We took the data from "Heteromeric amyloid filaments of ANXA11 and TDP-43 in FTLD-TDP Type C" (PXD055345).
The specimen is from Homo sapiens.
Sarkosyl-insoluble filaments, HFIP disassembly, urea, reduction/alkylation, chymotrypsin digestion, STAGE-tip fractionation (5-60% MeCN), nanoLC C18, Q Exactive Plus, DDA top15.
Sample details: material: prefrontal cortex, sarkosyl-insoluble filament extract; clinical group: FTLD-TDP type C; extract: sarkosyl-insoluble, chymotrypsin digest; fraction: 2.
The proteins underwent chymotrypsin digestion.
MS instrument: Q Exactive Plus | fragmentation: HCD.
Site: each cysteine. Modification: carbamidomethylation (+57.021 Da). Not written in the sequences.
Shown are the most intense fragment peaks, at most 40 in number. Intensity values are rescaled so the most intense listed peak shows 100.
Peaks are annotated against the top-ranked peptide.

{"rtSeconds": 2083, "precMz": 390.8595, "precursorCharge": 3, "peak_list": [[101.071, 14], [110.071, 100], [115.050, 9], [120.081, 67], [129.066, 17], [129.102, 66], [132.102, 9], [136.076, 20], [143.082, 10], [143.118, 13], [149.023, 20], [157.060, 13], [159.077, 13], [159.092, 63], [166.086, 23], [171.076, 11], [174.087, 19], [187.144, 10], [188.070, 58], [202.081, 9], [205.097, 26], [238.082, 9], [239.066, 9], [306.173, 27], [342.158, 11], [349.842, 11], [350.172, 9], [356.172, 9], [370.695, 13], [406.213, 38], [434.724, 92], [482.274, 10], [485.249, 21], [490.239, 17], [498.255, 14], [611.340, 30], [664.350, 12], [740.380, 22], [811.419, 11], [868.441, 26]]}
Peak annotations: int. GA-CO = 101.07 | imm. H = 110.07 | int. GA = 129.07 | int. TG = 159.08 | imm. W = 159.09 | a(2) = 174.09 | b(2) = 202.08 | y(1) = 205.10 | y(4)++ = 306.17 | y(2) = 342.16 | y(5)++ = 370.70 | y(6)++ = 406.21 | y(7)++ = 434.72 | y(8)++ = 485.25 | y(3) = 498.26 | y(4) = 611.34 | y(5) = 740.38 | y(6) = 811.42 | y(7) = 868.44
Putative peptide: NSTGAELRHW
Chance of being right: 0.99
Also possible: none in contention
Formula: C50H75N17O16
Theoretical neutral mass: 1169.5578 Da
Precursor mass error: -0.9 ppm
Matched intensity: 58%
Protein: Synaptotagmin-1 (SYT1, P21579)
Residues: 382-391
Species: Homo sapiens
Neutral mass: 1169.557 Da